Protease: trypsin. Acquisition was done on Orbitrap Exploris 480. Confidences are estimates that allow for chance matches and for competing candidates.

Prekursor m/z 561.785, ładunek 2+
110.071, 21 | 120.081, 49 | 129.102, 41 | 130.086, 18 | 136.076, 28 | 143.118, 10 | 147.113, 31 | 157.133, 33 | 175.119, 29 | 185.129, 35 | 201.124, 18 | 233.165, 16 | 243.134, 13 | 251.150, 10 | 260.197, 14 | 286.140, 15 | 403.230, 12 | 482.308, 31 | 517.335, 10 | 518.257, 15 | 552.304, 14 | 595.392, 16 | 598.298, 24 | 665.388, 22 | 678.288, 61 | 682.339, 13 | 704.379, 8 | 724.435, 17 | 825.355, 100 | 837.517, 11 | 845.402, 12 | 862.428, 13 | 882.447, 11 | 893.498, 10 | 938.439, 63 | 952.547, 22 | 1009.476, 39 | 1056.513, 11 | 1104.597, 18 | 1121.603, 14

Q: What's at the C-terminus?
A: That is arginine (R).

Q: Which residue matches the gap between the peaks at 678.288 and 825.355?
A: The gap equals 147.067 and corresponds to phenylalanine (F), which has a residue mass of 147.068.

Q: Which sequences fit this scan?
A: LALFC[+57.0215]DIDR 99%

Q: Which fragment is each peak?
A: y6 = 825.355; y7 = 938.439; y5 = 678.288; immonium F = 120.081; y8 = 1009.476; b2 = 185.129; a2 = 157.133; y1 = 175.119; y4 = 518.257; y3 = 403.230

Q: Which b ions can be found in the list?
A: b2.

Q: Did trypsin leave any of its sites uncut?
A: None.